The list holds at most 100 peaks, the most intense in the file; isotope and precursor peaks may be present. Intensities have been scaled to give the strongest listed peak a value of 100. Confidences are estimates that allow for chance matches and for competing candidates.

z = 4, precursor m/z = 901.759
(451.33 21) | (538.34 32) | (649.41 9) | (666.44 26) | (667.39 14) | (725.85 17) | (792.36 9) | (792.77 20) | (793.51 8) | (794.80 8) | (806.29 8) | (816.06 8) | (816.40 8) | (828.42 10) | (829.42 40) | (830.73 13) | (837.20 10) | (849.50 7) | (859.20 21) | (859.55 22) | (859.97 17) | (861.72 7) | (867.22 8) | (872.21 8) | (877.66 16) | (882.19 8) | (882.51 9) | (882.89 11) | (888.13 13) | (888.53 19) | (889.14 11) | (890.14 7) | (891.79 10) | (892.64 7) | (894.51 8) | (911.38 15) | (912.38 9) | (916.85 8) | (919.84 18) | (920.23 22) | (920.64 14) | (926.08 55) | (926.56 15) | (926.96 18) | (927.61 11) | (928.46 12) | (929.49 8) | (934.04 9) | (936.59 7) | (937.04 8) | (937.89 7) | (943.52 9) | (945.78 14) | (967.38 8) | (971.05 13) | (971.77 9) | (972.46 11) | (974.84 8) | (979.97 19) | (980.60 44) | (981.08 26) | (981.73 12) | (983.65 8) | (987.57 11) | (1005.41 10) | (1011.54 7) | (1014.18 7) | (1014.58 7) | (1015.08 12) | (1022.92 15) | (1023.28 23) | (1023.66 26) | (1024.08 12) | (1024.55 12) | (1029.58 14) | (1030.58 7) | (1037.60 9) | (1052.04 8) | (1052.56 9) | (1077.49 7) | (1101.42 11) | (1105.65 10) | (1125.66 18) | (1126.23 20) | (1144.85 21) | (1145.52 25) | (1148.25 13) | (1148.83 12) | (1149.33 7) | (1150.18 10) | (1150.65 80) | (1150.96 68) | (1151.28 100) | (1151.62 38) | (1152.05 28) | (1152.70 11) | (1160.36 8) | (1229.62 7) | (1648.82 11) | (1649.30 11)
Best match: [TMTpro]-AQYEDIAQK[TMTpro]SK[TMTpro]AEAESLYQSK[TMTpro] (90%)
Modifications: a TMTpro tag on the N-terminus, a TMTpro tag on K9, a TMTpro tag on K11 and a TMTpro tag on K21
Chemical formula: C135[13C]28H263N31[15N]8O50
Calculated monoisotopic mass: 3602.9938 Da
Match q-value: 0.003
Observed mass: 3603.007 Da
Assigned peaks:
926.08 → b17+++
980.60 → b18+++
829.42 → y4
538.34 → y2
666.44 → y3
451.33 → y1
911.38 → b5
1029.58 → y6
828.42 → b9++
649.41 → b3-H2O or y3-NH3
912.38 → b5 isotope
872.21 → b10++
894.51 → b5-NH3
794.80 → y13+++
937.04 → y17+++
816.40 → b14+++
1052.04 → b20+++
1011.54 → y6-H2O
1030.58 → y6 isotope
1229.62 → y8
1077.49 → b7-H2O

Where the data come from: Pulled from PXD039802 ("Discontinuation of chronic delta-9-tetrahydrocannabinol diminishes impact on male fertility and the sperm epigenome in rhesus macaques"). The sample analysed here came from Macaca mulatta. Experimental condition: run type: fraction series; material: seminal fluid; mixed conditions: pre-THC, moderate THC, heavy THC and post-discontinuation samples plus pooled reference. The digesting enzyme was trypsin. Spectra were acquired on Orbitrap Fusion. Low-resolution MS/MS; allow 0.5 m/z on fragment masses.